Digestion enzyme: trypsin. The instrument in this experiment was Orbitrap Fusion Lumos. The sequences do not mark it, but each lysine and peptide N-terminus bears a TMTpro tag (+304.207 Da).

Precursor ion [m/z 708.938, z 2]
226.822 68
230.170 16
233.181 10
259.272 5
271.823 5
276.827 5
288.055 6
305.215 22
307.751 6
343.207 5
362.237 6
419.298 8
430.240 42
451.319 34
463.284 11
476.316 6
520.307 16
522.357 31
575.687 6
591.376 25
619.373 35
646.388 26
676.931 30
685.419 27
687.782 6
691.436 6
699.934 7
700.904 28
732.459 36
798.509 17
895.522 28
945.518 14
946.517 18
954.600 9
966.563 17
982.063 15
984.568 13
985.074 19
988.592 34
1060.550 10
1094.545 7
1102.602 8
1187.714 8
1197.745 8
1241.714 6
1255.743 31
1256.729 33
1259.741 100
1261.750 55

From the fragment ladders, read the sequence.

For precursor m/z 708.938 and charge 2+: neutral mass 1415.861 Da.

y ladder (C-terminus first), start = water + proton (19.018):
y1 451.319: +432.301 = K(+304.21)
y2 522.357: +71.038 = A
y3 685.419: +163.062 = Y
y4 798.509: +113.090 = L/I
y? 954.600: +156.091 = a gap, perhaps R, or G + V
Difference between MH+ and the last y ion: 462.27 = a gap, perhaps A + S, or G + T, after taking off the terminal +304.21

b fragments, read from the N-terminus, starting with one proton (1.007):
b1 362.237: +361.230 = G with the terminal +304.21
b2 463.284: +101.047 = T
b3 520.307: +57.023 = G
b4 619.373: +99.066 = V
b5 732.459: +113.086 = L/I
b6 895.522: +163.063 = Y
b7 966.563: +71.041 = A
The whole peptide (MH+ - H2O) lies 432.30 above the last b ion, matching K(+304.21)

The matched sequence, GTGVLYAK, has a theoretical mass of 1415.863 Da. The mass differences alone cannot distinguish L from I.

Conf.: confident, 99%
Peaks accounted for: y1 +K 451.32; y2 +A 522.36; y3 +Y 685.42; y4 +L 798.51; y6 +GV 954.60; b1 +G 362.24; b2 +T 463.28; b3 +G 520.31; b4 +V 619.37; b5 +L 732.46; b6 +Y 895.52; b7 +A 966.56; a4 591.38; parent-H2O^2 699.93; cleaved tag 305.22